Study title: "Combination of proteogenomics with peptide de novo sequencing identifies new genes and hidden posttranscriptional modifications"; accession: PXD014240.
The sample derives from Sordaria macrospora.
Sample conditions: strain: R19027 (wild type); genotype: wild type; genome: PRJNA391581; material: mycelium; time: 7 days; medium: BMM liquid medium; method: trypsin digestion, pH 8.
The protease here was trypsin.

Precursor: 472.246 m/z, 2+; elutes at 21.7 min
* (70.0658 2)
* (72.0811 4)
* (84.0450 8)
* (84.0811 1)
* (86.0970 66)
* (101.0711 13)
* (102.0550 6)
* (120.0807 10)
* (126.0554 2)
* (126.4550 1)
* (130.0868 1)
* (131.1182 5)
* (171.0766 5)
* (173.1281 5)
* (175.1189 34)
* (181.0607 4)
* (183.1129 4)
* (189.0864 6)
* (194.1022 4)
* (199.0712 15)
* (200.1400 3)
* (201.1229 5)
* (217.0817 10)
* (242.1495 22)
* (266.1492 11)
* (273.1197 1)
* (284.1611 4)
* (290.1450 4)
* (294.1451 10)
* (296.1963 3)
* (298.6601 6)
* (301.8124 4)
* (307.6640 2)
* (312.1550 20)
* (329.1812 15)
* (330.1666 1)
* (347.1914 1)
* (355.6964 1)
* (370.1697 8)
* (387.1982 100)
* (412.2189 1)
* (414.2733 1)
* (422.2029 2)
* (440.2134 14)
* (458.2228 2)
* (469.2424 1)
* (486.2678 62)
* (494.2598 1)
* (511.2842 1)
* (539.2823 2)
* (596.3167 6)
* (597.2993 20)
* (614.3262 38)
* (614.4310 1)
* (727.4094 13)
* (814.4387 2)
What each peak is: 175.12 y1 +R | 290.15 y2 +D | 387.20 y3 +P | 486.27 y4 +V | 614.33 y5 +Q | 307.66 y5²⁺ | 727.41 y6 +L | 814.44 y7 +S | 217.08 b2 +ES | 330.17 b3 +L | 458.22 b4 +Q | 273.12 y2-NH3 | 370.17 y3-NH3 | 469.24 y4-NH3 | 596.32 y5-H2O | 597.30 y5-NH3 | 298.66 y5-H2O²⁺ | 355.70 y6-NH3²⁺ | 199.07 b2-H2O | 312.16 b3-H2O | 440.21 b4-H2O | 539.28 b5-H2O | 102.06 a1 | 189.09 a2 | 173.13 internal SL-CO | 183.11 internal SL-H2O | 201.12 internal SL | 242.15 internal LQ | 329.18 internal SLQ | 70.07 imm. P | 72.08 imm. V | 84.05 imm. E-H2O | 86.10 imm. L/I | 101.07 imm. Q
Likeliest peptide: ESLQVPDR
ID confidence: 0.99
PTMs: none
Elemental formula: C39H66N12O15
Calculated monoisotopic mass: 942.4771 Da
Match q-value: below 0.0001
Source protein: Saccharopine dehydrogenase [NAD(+), L-lysine-forming] (SMACR_02849, A0A8S8ZV45)